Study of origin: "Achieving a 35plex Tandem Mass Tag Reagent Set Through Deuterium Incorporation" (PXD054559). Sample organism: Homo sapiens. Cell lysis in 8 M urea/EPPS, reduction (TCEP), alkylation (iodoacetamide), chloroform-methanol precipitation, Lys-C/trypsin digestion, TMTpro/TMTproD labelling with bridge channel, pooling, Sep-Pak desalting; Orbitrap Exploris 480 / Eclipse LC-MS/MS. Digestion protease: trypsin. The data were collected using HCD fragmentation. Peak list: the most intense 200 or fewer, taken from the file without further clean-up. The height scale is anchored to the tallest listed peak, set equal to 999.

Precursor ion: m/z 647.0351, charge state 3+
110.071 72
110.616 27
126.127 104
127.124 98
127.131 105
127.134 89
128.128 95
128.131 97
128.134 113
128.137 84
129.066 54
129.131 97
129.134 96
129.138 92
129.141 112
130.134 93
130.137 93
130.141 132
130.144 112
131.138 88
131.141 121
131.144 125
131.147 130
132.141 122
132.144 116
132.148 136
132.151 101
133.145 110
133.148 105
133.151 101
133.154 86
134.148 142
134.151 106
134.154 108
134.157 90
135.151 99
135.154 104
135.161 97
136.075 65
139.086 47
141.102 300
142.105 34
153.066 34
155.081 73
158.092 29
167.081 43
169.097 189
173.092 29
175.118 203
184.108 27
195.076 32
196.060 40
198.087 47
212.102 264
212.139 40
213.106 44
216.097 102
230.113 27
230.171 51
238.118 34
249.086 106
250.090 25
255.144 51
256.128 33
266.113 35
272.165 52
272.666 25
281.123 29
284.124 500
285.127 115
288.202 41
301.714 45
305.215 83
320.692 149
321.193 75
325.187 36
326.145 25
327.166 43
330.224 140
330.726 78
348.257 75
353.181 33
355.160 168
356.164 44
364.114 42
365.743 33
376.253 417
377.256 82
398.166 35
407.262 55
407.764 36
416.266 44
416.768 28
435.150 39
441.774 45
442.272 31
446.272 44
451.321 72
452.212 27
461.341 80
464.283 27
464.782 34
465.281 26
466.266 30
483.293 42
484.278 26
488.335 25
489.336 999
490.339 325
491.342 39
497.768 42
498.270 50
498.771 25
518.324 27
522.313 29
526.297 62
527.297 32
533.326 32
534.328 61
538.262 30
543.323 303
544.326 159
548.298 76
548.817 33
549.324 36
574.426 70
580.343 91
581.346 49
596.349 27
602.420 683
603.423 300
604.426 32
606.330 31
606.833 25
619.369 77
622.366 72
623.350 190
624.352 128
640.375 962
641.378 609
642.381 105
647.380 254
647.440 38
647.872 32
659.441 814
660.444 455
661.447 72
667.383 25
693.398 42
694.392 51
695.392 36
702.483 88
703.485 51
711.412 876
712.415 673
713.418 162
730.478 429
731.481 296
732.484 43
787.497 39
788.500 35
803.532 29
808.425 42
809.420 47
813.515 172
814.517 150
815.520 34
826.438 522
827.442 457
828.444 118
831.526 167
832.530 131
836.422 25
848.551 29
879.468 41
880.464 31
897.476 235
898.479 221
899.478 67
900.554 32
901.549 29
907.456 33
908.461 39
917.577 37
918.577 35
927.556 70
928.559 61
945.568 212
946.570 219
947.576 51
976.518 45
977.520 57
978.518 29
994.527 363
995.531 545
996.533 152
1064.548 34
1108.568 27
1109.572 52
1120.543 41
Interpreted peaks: reporter 126.127 | reporter 127.124 | reporter 127.131 | reporter 127.134 | reporter 128.128 | reporter 128.131 | reporter 128.134 | reporter 128.137 | GA internal 129.066 | reporter 129.131 | reporter 129.134 | reporter 129.138 | reporter 129.141 | reporter 130.134 | reporter 130.137 | reporter 130.141 | reporter 130.144 | reporter 131.138 | reporter 131.141 | reporter 131.144 | reporter 131.147 | reporter 132.141 | reporter 132.144 | reporter 132.148 | reporter 132.151 | reporter 133.145 | reporter 133.148 | reporter 133.151 | reporter 133.154 | reporter 134.148 | reporter 134.151 | reporter 134.154 | reporter 134.157 | reporter 135.151 | reporter 135.154 | reporter 135.161 | PA-CO internal 141.102 | PA-CO internal isotope 142.105 | PG internal 155.081 | y1-NH3 158.092 | PA internal 169.097 | AT internal 173.092 | y1 175.118 | NP-CO internal 184.108 | TN-H2O internal 198.087 | NP internal 212.102 | NP internal isotope 213.106 | TN internal 216.097 | GAT internal 230.113 | PGT-H2O internal 238.118 | PGT internal 256.128 | y5++ 272.165 | y5++ isotope 272.666 | PAD internal 284.124 | PAD internal isotope 285.127 | y2 288.202 | whole tag 305.215 | y6++ 320.692 | y6++ isotope 321.193 | a1 348.257 | PPGT internal 353.181 | PADA internal 355.160 | PADA internal isotope 356.164 | b1 376.253 | b1 isotope 377.256 | NPAD internal 398.166 | y4 446.272 | PADAP internal 452.212 | a2 461.341 | PPGTI internal 466.266 | b2 489.336 | b2 isotope 490.339 | b2 2nd isotope 491.342 | y10++ 497.768 | y10++ isotope 498.270 | y10++ 2nd isotope 498.771 | y5-NH3 526.297 | y5-NH3 isotope 527.297 | y5 543.323 | y5 isotope 544.326 | a3 574.426 | b3 602.420 | b3 isotope 603.423 | b3 2nd isotope 604.426 | y6-H2O 622.366 | y6-NH3 623.350 | y6-NH3 isotope 624.352 | y6 640.375 | y6 isotope 641.378 | y6 2nd isotope 642.381 | b4 659.441 | b4 isotope 660.444 | b4 2nd isotope 661.447 | y7-H2O 693.398 | y7-NH3 694.392 | y7-NH3 isotope 695.392 | a5 702.483 | a5 isotope 703.485 | y7 711.412 | y7 isotope 712.415 | y7 2nd isotope 713.418 | b5 730.478 | b5 isotope 731.481 | b5 2nd isotope 732.484 | a6 803.532 | y8-H2O 808.425 | y8-NH3 809.420 | b6-H2O 813.515 | b6-H2O isotope 814.517 | b6-H2O 2nd isotope 815.520 | y8 826.438 | y8 isotope 827.442 | y8 2nd isotope 828.444 | b6 831.526 | b6 isotope 832.530 | y9-H2O 879.468 | y9-H2O isotope 880.464 | y9 897.476 | y9 isotope 898.479 | y9 2nd isotope 899.478 | a7 917.577 | a7 isotope 918.577 | b7-H2O 927.556 | b7-H2O isotope 928.559 | b7 945.568 | b7 isotope 946.570 | b7 2nd isotope 947.576 | y10-H2O 976.518 | y10 994.527 | y11 1108.568
Proposed peptide: [TMTpro]-ALIGATNPADAPPGTIR (0.99)
Modifications: a TMTpro tag on the N-terminus
Explained intensity: 84%
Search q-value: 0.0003
Precursor neutral mass: 1938.083 Da
Residues the ladder does not order: G14-T15